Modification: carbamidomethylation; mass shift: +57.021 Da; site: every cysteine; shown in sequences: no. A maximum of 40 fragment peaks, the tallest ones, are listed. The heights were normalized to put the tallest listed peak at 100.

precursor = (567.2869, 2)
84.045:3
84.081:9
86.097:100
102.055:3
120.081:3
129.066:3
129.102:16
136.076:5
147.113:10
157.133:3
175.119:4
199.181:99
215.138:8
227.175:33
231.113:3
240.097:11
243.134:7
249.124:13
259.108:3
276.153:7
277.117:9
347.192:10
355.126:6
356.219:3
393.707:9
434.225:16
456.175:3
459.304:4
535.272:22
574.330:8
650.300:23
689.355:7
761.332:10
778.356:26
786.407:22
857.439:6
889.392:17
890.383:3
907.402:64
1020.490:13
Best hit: LLEQDTSAEK
Match probability: 0.99
Chemical formula: C47H80N12O20 | Calculated monoisotopic mass: 1132.5612 Da | Error: -1.7 ppm | Matched intensity: 80% | Protein match: Proteasome subunit alpha type (BJF96_g8002, A0A2J8FMZ3) | Location: 55-64 | Species: Verticillium dahliae | Order not shown by the fragments: none
Marked peaks:
y1+ +K	147.113
y2+ +E	276.153
y3+ +A	347.192
y4+ +S	434.225
y5+ +T	535.272
y6+ +D	650.300
y7+ +Q	778.356
y8+ +E	907.402
y9+ +L	1020.490
b2+ +LL	227.175
b3+ +E	356.219
y1-H2O+	129.102
y7-NH3+	761.332
y8-H2O+	889.392
a2+	199.181
internal-LE-CO	215.138
internal-LE	243.134
immonium E-H2O	84.045
immonium K-NH3	84.081
immonium L/I	86.097
immonium E	102.055

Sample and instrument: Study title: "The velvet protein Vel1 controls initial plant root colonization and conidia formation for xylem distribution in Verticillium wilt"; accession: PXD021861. The sample was taken from Verticillium dahliae JR2. Mycelium grown 72 h in potato dextrose medium; lysate GFP-Trap pull-down, glycine elution, chloroform-methanol precipitation, RapiGest, trypsin digestion, StageTip cleanup; nanoLC on PepMap C18 50 cm column, Q Exactive HF, HCD, label-free quantification. Sample details: strain: JR2; material: mycelium; medium: potato dextrose medium; time: 72 h growth; extract: GFP-Trap affinity pull-down. Digestion was done with trypsin. The spectra were recorded on Q Exactive HF. Processing: isotope clusters collapsed and converted to charge 1; other peaks left as measured.